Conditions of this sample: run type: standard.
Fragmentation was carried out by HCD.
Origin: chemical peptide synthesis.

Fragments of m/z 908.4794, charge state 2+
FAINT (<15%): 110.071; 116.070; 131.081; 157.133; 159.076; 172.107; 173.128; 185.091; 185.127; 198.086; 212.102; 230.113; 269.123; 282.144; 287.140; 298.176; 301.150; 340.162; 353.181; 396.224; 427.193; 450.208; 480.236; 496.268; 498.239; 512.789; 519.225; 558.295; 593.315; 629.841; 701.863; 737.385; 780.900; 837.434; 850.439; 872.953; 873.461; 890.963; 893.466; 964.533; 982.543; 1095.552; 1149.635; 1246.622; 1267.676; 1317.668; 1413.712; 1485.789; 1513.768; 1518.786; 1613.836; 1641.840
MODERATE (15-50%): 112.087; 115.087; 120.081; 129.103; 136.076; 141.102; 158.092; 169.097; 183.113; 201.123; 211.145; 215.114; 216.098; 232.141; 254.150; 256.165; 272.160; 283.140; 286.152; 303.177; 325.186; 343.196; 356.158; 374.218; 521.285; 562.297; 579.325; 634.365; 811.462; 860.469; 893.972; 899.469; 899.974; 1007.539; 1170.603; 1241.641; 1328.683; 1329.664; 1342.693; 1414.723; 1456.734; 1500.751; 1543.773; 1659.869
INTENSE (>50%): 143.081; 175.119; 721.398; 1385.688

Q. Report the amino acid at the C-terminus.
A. Arginine, symbol R.

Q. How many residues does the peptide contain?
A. The peptide is 18 residues long.

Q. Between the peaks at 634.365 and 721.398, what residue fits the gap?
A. A gap of 87.033 fits serine (S), residue mass 87.032.

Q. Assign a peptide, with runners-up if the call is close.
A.
- AALSAGSAYFRSLFAAGR: secure, 99%

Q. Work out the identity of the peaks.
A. 175.119 is y1 | 232.141 is y2 | 303.177 is y3 | 374.218 is y4 | 521.285 is y5 | 634.365 is y6 | 721.398 is y7 | 512.789 is y9^2 | 629.841 is y11^2 | 701.863 is y13^2 | 737.385 is y14^2 | 780.900 is y15^2 | 837.434 is y16^2 | 872.953 is y17^2 | 143.081 is b2 | 256.165 is b3 | 343.196 is b4 | 558.295 is b7 | 1095.552 is b11 | 1513.768 is b15 | 1641.840 is b17 | 158.092 is y1-NH3 | 215.114 is y2-NH3 | 286.152 is y3-NH3 | 860.469 is y8-NH3 | 1007.539 is y9-NH3 | 1170.603 is y10-NH3 | 1241.641 is y11-NH3 | 1328.683 is y12-NH3 | 1385.688 is y13-NH3 | 1456.734 is y14-NH3 | 1543.773 is y15-NH3 | 325.186 is b4-H2O | 396.224 is b5-H2O | 115.087 is a2 | 1485.789 is a15 | 1613.836 is a17 | 899.469 is prec-H2O^2 | 899.974 is prec-NH3^2 | 131.081 is internal-SA-CO | 157.133 is internal-AL-CO | 159.076 is internal-SA | 173.128 is internal-LS-CO | 183.113 is internal-LS-H2O | 185.127 is internal-AL | 198.086 is internal-SAG-H2O | 201.123 is internal-LS | 216.098 is internal-SAG | 254.150 is internal-ALS-H2O | 272.160 is internal-ALS | 112.087 is immonium R-NH3 | 120.081 is immonium F | 136.076 is immonium Y | 873.461 is y17^2+i

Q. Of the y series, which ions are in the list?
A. y1, y2, y3, y4, y5, y6, y7, y9, y11, y13, y14, y15, y16 and y17.